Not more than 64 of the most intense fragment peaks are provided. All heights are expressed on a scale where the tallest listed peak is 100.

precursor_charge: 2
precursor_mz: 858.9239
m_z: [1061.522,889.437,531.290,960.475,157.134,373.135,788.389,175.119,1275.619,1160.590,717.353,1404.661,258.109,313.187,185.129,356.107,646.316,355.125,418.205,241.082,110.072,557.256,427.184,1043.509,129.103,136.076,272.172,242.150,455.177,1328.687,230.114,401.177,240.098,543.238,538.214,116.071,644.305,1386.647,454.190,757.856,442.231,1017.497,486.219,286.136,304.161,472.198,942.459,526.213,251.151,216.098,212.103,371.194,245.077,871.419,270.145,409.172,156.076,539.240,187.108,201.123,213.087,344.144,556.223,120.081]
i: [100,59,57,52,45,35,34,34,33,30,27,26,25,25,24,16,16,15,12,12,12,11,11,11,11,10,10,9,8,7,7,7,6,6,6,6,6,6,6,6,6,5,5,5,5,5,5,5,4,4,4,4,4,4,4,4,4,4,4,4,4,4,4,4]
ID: AIQEDVTATAADINER (confident, 99%)
Calculated mass: 1715.8326 Da
Share of listed intensity explained: 80%
Bonds covered: 14 of 15
Ions assigned: a2 (157.134), y1 (175.119), b2 (185.129), internal-VT (201.123), internal-QE-CO (230.114), internal-QE-H2O (240.098), internal-IQ (242.150), internal-ED (245.077), internal-QE (258.109), y2 (304.161), b3 (313.187), internal-EDV (344.144), internal-QED-H2O (355.125), internal-IQE (371.194), internal-QED (373.135), y3-NH3 (401.177), y3 (418.205), b4 (442.231), internal-IQED (486.219), y4 (531.290), b5 (557.256), y5 (646.316), y6 (717.353), y14-H2O 2+ (757.856), y7 (788.389), y8-H2O (871.419), y8 (889.437), y9-H2O (942.459), y9 (960.475), y10-H2O (1043.509), y10 (1061.522), y11 (1160.590), y12 (1275.619), y13-H2O (1386.647), y13 (1404.661)

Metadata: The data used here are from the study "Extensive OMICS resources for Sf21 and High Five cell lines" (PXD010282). Organisms in this study: Spodoptera frugiperda and Trichoplusia ni. Experimental condition: strain: Sf21; material: cells; extract: tryptic peptides, high pH reversed-phase prefractionated; method: MaxQuant Andromeda peak list, HCD FTMS. Digestion protease: trypsin. Note that fragments of known charge are reported as if singly charged.